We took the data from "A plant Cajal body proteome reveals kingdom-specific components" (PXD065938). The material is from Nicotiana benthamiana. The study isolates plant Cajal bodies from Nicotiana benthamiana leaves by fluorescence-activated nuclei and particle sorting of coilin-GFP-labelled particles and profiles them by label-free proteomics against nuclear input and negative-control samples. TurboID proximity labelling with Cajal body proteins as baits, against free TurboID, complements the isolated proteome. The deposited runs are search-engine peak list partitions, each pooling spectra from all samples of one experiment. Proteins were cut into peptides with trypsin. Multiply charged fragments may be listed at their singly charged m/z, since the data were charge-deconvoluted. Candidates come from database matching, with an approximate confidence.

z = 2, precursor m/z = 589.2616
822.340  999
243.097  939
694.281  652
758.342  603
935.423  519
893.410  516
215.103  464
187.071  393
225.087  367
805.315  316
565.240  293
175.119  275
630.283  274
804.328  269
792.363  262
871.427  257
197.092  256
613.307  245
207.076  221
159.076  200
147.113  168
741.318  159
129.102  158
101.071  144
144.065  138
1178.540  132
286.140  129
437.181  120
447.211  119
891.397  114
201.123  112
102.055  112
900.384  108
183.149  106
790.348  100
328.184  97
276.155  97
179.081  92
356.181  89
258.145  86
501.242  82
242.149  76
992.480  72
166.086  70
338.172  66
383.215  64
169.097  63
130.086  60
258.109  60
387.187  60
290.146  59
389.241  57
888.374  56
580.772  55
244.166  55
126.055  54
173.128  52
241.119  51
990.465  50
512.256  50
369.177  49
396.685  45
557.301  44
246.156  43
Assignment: (ac)-EAIQEQM(ox)DR (likely, 70%)
Precursor neutral mass: 1176.509 Da
Annotated peaks:
y1	175.119
y2	290.146
y3	437.181
y4	565.240
y5	694.281
y6	822.340
y7	935.423
b2	243.097
b3	356.181
b7	888.374
y4-CH4SO	501.242
y5-CH4SO	630.283
y6-CH4SO	758.342
y6-H2O	804.328
y6-NH3	805.315
y7-CH4SO	871.427
b2-H2O	225.087
b3-H2O	338.172
a1	144.065
a2	215.103
a3	328.184
int. IQ	242.149
int. QE	258.109
immonium Q	101.071
immonium E	102.055